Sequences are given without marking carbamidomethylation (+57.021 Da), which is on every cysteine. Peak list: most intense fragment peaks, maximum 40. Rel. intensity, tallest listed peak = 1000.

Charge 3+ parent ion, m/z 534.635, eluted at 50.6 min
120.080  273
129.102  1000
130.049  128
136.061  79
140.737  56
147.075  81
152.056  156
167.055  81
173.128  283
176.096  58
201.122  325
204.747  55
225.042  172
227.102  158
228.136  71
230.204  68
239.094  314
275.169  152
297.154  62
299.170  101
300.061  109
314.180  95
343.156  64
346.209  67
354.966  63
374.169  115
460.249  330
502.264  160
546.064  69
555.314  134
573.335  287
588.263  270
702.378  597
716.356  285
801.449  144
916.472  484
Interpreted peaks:
- F immonium, 120.080
- y1-NH3, 130.049
- y1, 147.075
- a2, 173.128
- b2, 201.122
- int. PE, 227.102
- y2, 275.169
- int. INA, 299.170
- int. NAK, 314.180
- y3, 346.209
- int. PEF, 374.169
- y4, 460.249
- int. KPEF, 502.264
- b5, 555.314
- y5, 573.335
- int. PEFVD, 588.263
- b6, 702.378
- b7, 801.449
- b8, 916.472
Top candidate: SLKPEFVDIINAKQ [99%]
Formula: C73H120N18O22
Theoretical neutral mass: 1600.8825 Da
Share of listed intensity explained: 60%
Bond coverage: 10 of 13
Protein match: Triosephosphate isomerase (TPI1, P60174)
Species: Homo sapiens
Measured neutral mass: 1600.883 Da
Specificity: one end was not made by the enzyme
Order not fixed by the main ion series: S1-L2, K3-E5

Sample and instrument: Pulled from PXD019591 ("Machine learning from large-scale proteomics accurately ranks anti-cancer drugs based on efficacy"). The sample was taken from Homo sapiens. Proteolysis was carried out with trypsin. MS/MS acquired on Q Exactive Plus.